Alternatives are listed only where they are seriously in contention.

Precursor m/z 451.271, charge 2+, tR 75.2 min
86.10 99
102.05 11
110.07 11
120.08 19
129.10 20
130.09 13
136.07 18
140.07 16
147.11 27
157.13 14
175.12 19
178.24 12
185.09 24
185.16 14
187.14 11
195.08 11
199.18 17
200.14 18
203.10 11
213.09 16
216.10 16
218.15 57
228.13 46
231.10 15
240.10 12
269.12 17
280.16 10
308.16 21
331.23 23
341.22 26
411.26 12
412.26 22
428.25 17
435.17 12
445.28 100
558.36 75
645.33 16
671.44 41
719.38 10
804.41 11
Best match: ETLINIAK
Est. probability: 99%
Close rivals: n/a
Intensity explained: 64%
Bond coverage: 6 of 7
Observed mass: 900.527 Da
Ion assignments: 86.10 (immonium L/I) | 102.05 (a1) | 129.10 (y1-H2O) | 130.09 (y1-NH3) | 147.11 (y1) | 200.14 (y2-H2O) | 203.10 (a2) | 213.09 (b2-H2O) | 218.15 (y2) | 228.13 (internal-IN) | 231.10 (b2) | 331.23 (y3) | 341.22 (internal-LIN) | 428.25 (y4-NH3) | 445.28 (y4) | 558.36 (y5) | 671.44 (y6)

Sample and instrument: The sample: organism: Saccharomyces cerevisiae. Proteins were subjected to digestion with trypsin. Fragmentation by HCD.